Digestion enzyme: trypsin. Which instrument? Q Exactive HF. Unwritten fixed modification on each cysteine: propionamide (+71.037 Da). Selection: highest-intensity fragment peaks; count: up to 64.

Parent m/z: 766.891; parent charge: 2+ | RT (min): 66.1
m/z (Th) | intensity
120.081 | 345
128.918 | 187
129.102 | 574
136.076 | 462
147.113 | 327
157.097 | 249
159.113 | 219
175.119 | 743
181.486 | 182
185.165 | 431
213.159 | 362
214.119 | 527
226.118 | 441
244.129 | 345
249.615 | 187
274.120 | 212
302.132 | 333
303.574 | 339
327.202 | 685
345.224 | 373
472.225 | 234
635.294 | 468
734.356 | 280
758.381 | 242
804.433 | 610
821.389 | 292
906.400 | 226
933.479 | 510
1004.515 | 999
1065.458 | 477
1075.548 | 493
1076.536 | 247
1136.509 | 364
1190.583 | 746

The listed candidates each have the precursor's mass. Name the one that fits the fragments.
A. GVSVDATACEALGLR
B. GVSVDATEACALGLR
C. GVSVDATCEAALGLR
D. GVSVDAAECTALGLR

GVSVDAAECTALGLR, labeled D. Series b and y, matched ions: 7 for A, 7 for B, 7 for C and 9 for D.

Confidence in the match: very strong
Ions assigned: 129.102 -> a2, 157.097 -> b2, 175.119 -> y1, 226.118 -> b3-H2O, 244.129 -> b3, 302.132 -> SVD internal, 345.224 -> y3, 758.381 -> prec-NH3^2, 804.433 -> y7, 933.479 -> y8, 1004.515 -> y9, 1075.548 -> y10, 1190.583 -> y11